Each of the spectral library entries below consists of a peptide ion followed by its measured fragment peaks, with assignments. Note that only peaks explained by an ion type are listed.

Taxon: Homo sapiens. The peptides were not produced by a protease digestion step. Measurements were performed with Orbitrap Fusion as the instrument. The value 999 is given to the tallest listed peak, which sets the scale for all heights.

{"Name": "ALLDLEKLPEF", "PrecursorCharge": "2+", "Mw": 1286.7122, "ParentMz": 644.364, "mz_values": [120.0804, 157.1333, 166.0857, 185.1281, 277.1184, 298.2128, 392.1819, 413.2399, 471.2438, 505.2671, 561.8242, 633.3591, 655.3646, 762.4014, 783.4547, 875.4917, 878.5374, 896.5461, 990.5182, 1103.5977, 1122.6388, 1287.7191], "intensity_values": [50, 129, 58, 103, 31, 25, 229, 31, 24, 39, 34, 36, 31, 92, 44, 49, 34, 280, 136, 183, 70, 999], "annotation": ["imm F", "a2", "y1", "b2", "y2-H2O", "b3", "y3", "b4", "LDLE internal", "y4", "b10++", "y5", "b6", "y6", "b7", "y7", "b8-H2O", "b8", "y8", "y9", "b10", "prec"]}
Est. probability: 99%